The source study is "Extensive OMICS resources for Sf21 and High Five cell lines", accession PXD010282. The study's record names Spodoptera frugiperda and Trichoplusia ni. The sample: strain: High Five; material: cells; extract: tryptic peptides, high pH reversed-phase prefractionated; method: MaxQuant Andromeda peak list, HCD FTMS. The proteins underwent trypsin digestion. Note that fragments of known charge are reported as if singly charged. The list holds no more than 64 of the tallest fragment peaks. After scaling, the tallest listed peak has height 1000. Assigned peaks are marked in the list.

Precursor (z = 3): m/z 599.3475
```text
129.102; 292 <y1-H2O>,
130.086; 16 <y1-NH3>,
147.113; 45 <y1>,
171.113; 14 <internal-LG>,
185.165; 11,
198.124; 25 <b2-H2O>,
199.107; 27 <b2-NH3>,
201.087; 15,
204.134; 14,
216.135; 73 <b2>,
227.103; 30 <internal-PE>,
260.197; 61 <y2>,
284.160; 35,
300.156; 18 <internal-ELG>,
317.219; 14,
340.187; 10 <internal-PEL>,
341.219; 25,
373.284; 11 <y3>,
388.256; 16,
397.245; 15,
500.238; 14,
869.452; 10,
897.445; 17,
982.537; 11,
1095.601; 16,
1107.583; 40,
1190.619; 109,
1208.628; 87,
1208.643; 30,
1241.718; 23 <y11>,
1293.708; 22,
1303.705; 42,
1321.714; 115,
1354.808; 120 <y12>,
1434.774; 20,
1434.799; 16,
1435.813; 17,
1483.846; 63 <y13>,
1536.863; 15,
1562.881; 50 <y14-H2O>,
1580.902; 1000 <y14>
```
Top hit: SKPELGNTREPLTILK - 90%
Calculated mass: 1795.0203 Da
Share of listed intensity explained: 72%
Bonds covered: 7 of 15
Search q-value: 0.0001
Protein: Ribosome biogenesis protein WDR12 homolog (LOC113498561, A0A7E5W1M2)
Location: 239-254
Species: Trichoplusia ni